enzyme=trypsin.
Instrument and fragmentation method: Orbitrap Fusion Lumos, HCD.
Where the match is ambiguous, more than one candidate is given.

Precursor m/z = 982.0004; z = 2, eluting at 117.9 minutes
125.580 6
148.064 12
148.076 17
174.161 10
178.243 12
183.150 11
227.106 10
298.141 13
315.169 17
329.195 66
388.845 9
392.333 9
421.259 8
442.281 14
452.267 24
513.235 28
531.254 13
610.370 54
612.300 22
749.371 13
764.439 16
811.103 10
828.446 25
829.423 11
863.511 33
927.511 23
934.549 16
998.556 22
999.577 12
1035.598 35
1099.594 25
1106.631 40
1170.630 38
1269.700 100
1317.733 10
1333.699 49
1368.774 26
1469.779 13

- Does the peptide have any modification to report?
  Yes, namely oxidation on M13.

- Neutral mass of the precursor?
  1961.986 Da; that is (m/z − 1.00728) times 2.

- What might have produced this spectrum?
  1. DTVNTVYATAVAM[+15.9949]PALPGR - 0.99

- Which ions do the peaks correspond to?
  - b(3)-H2O, 298.141
- int. TVN, 315.169
- y(3), 329.195
- y(4), 442.281
- b(5)-H2O, 513.235
- y(6), 610.370
- b(6)-H2O, 612.300
- y(8), 828.446
- y(9)-CH4SO, 863.511
- y(9), 927.511
- y(10)-CH4SO, 934.549
- y(10), 998.556
- y(11)-CH4SO, 1035.598
- y(11), 1099.594
- y(12)-CH4SO, 1106.631
- y(12), 1170.630
- y(13)-CH4SO, 1269.700
- y(13), 1333.699
- y(14)-CH4SO, 1368.774

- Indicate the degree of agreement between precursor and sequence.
  Calc. m/z 982.0013, error -0.9 ppm.

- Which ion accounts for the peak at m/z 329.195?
  You are looking at y(3) at m/z 329.195, which corresponds to the last 3 residues (PGR), charge 1+.

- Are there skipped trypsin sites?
  None present.